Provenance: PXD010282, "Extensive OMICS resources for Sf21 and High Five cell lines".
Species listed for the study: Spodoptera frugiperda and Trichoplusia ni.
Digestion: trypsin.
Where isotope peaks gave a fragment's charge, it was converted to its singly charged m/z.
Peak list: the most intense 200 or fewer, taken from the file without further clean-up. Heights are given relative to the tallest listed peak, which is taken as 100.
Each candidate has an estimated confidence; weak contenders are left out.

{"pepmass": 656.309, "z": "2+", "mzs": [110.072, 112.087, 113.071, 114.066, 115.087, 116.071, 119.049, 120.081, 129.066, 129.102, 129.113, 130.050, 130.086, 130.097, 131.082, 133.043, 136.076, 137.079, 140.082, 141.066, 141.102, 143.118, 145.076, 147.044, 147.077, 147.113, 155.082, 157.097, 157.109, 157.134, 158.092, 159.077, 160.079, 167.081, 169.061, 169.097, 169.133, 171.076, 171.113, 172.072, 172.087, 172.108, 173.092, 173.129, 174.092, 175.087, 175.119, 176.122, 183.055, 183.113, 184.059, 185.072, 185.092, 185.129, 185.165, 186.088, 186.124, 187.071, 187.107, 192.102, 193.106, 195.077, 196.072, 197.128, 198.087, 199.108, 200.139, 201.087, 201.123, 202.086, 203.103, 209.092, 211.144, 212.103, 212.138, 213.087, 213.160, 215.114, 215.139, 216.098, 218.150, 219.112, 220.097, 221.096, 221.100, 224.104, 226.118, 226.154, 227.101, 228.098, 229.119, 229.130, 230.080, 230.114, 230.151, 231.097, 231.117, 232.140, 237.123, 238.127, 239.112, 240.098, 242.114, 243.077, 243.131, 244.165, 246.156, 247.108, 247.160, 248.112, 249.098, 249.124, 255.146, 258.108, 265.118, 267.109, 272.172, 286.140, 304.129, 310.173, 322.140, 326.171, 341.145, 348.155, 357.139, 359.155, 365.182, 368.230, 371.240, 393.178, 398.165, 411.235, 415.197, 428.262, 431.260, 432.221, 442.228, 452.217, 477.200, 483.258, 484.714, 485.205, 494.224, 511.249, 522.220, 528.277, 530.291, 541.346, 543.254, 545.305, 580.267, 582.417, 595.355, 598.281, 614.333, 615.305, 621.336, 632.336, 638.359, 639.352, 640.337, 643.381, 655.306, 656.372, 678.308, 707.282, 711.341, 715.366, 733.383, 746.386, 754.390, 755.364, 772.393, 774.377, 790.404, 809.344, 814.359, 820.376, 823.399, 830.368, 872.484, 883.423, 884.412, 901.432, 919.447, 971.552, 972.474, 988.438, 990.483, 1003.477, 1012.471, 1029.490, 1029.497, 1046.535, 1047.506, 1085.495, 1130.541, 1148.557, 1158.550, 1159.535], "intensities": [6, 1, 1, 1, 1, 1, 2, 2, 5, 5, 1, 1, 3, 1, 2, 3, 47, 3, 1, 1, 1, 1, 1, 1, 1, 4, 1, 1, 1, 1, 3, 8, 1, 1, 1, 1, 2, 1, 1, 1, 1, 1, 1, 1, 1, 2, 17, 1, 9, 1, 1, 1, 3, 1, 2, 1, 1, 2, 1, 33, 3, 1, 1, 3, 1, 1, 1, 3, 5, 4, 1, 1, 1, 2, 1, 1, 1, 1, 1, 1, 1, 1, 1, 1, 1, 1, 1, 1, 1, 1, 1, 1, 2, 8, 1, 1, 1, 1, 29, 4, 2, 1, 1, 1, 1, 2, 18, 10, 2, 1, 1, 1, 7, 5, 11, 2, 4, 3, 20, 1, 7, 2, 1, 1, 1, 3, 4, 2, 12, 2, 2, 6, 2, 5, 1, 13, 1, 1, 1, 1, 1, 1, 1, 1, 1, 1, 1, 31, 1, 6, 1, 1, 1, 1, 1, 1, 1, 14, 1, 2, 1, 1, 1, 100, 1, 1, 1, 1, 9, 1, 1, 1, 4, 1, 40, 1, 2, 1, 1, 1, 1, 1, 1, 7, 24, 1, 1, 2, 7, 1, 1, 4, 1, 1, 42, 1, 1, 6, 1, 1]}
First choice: YTGAEGTSIGEAR [0.90]
Intensity explained: 55%
Backbone bonds with an ion: 11 of 12
Protein match: Intermembrane lipid transfer protein VPS13B isoform X1 (LOC118268317, A0A9R0F2I5)
Explained peaks: 112.087 is R-NH3 immonium, 129.066 is internal-GA, 129.113 is R immonium, 131.082 is internal-TG-CO, 136.076 is Y immonium, 137.079 is Y immonium 13C, 141.066 is internal-TG-H2O, 143.118 is internal-IG-CO, 157.109 is y1-H2O, 158.092 is y1-NH3, 159.077 is internal-TG, 160.079 is internal-TG 13C, 169.061 is internal-EG-H2O, 171.113 is internal-IG, 173.092 is internal-AE-CO, 173.129 is internal-SI-CO, 175.119 is y1, 176.122 is y1 13C, 183.113 is internal-SI-H2O, 187.071 is internal-EG, 201.087 is internal-AE, 201.123 is internal-SI, 212.103 is internal-TGA-H2O, 229.130 is y2-NH3, 230.114 is internal-TGA, 231.117 is internal-TGA 13C, 237.123 is a2, 238.127 is a2 13C, 240.098 is internal-GAE-H2O, 246.156 is y2, 247.108 is b2-H2O, 247.160 is y2 13C, 248.112 is b2-H2O 13C, 258.108 is internal-GAE, 265.118 is b2, 304.129 is b3-H2O, 322.140 is b3, 359.155 is internal-TGAE, 365.182 is a4, 393.178 is b4, 415.197 is y4-NH3, 432.221 is y4, 494.224 is a5, 522.220 is b5, 528.277 is y5-NH3, 545.305 is y5, 615.305 is y6-NH3, 632.336 is y6, 733.383 is y7, 772.393 is y8-H2O, 790.404 is y8, 901.432 is y9-H2O, 919.447 is y9, 972.474 is y10-H2O, 990.483 is y10, 1029.490 is y11-H2O, 1047.506 is y11, 1130.541 is y12-H2O, 1148.557 is y12